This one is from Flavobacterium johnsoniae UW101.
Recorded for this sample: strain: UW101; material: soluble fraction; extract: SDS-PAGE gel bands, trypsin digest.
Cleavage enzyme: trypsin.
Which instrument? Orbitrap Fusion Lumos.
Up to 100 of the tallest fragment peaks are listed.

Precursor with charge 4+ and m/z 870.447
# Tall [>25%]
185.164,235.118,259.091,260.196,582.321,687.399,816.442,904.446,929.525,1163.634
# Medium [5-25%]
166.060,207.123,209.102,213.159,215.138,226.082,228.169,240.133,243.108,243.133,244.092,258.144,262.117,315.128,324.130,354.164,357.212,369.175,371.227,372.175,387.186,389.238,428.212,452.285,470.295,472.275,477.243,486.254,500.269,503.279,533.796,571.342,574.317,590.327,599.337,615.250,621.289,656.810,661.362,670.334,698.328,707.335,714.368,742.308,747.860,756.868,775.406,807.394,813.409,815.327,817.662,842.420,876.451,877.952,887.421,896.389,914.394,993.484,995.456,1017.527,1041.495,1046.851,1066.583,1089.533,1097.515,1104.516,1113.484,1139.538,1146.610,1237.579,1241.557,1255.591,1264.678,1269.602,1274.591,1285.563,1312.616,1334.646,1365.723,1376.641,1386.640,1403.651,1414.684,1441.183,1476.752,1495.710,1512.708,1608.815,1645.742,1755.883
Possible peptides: {"IVKEEIVDQFDHATVFNQTTPHIELANELK": "99%"}
Calculated mass: 3477.7780 Da; Share of listed intensity explained: 69%; Backbone bonds with an ion: 18 of 29; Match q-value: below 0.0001; From protein: 6-carboxy-5,6,7,8-tetrahydropterin synthase (Fjoh_0596, A5FME1); Position in protein: 64-93; Protein's organism: Flavobacterium johnsoniae; Measured neutral mass: 3477.759 Da; Order not fixed by the main ion series: I1-V2, I6-V7, D8-T14, F16-Q18, L29-K30
Marked peaks: 185.164 [a2] | 207.123 [internal-PH-CO] | 209.102 [internal-HA] | 213.159 [b2] | 215.138 [internal-EI-CO] | 228.169 [internal-VK] | 235.118 [internal-PH] | 240.133 [internal-KE-H2O] | 243.108 [internal-NQ] | 243.133 [internal-EI] | 244.092 [internal-DQ] | 258.144 [internal-KE] | 259.091 [internal-EE] | 260.196 [y2] | 262.117 [internal-FN] | 315.128 [internal-ANE] | 324.130 [internal-DHA] | 354.164 [internal-EEI-H2O] | 357.212 [internal-VKE] | 369.175 [internal-KEE-H2O] | 371.227 [y3-H2O] | 372.175 [internal-EEI] | 387.186 [internal-KEE] | 389.238 [y3] | 428.212 [internal-QTTP] | 452.285 [b4-H2O] | 470.295 [b4] | 477.243 [internal-PHIE] | 486.254 [y4-NH3] | 500.269 [internal-KEEI] | 503.279 [y4] | 533.796 [y9(2+)] | 571.342 [a5] | 574.317 [y5] | 582.321 [y10(2+)] | 590.327 [internal-PHIEL] | 599.337 [b5] | 661.362 [internal-PHIELA] | 687.399 [y6] | 813.409 [b14(2+)] | 816.442 [y7] | 877.952 [y15(2+)] | 929.525 [y8] | 1046.851 [y27(3+)] | 1066.583 [y9] | 1089.533 [y28(3+)] | 1146.610 [y10-NH3] | 1163.634 [y10] | 1264.678 [y11] | 1334.646 [y23(2+)] | 1365.723 [y12] | 1476.752 [y13-NH3]